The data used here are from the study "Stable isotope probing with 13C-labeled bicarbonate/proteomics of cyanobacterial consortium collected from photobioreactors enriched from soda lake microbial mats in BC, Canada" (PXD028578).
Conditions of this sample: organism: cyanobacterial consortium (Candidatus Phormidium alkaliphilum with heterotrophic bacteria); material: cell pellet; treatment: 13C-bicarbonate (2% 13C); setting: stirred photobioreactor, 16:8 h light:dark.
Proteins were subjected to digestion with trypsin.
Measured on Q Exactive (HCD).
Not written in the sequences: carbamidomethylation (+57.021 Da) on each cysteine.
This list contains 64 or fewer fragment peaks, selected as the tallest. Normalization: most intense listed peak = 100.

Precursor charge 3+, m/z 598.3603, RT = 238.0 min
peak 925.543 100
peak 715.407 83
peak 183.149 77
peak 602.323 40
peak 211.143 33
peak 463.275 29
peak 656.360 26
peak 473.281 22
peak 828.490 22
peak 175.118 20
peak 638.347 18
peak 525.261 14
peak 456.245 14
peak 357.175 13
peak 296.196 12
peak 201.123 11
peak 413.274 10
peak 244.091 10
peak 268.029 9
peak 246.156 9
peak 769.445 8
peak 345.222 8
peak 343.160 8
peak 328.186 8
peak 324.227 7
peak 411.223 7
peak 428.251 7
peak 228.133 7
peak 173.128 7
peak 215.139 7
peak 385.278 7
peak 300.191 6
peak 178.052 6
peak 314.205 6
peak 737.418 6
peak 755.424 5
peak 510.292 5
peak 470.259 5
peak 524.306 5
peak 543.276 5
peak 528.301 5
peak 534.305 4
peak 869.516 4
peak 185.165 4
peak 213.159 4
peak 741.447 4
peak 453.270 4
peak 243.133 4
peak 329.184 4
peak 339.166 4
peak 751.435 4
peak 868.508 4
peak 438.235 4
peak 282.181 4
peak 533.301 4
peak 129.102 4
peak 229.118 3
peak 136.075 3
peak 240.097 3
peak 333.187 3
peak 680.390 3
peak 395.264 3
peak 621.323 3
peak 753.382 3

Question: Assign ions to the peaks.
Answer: [(173.13, "a2"), (175.12, "y1"), (183.15, "int PI-CO"), (185.17, "int LV-CO"), (201.12, "b2"), (211.14, "int PI"), (213.16, "int LV"), (215.14, "int LE-CO"), (228.13, "int VQ"), (229.12, "int DL"), (243.13, "int LE"), (244.09, "int QD"), (246.16, "y2"), (282.18, "int SLV-H2O"), (296.20, "b3-H2O"), (300.19, "int SLV"), (314.21, "b3"), (324.23, "int PIL"), (328.19, "int DLV"), (343.16, "int VQD"), (345.22, "y3"), (357.18, "int QDL"), (385.28, "a4"), (395.26, "b4-H2O"), (413.27, "b4"), (428.25, "int SLVQ"), (453.27, "int PILE"), (456.25, "int LVQD"), (463.28, "y8++"), (470.26, "int LEQV"), (473.28, "y4"), (524.31, "b5-NH3"), (602.32, "y5"), (638.35, "b6-H2O"), (656.36, "b6"), (715.41, "y6"), (741.45, "a7"), (751.44, "b7-H2O"), (769.45, "b7"), (828.49, "y7"), (868.51, "b8"), (925.54, "y8")]

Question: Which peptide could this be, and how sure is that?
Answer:
1. ISLVQDLVPILEQVAR, 90%

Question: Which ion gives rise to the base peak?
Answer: m/z 925.543 = y8; the last 8 residues (PILEQVAR), charge 1+.

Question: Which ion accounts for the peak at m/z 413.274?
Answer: The peak at m/z 413.274 is assigned to b4, which represents the first 4 residues (ISLV), charge 1+.

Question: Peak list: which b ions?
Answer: b2, b3, b4, b6, b7 and b8.

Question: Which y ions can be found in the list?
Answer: y1, y2, y3, y4, y5, y6, y7 and y8.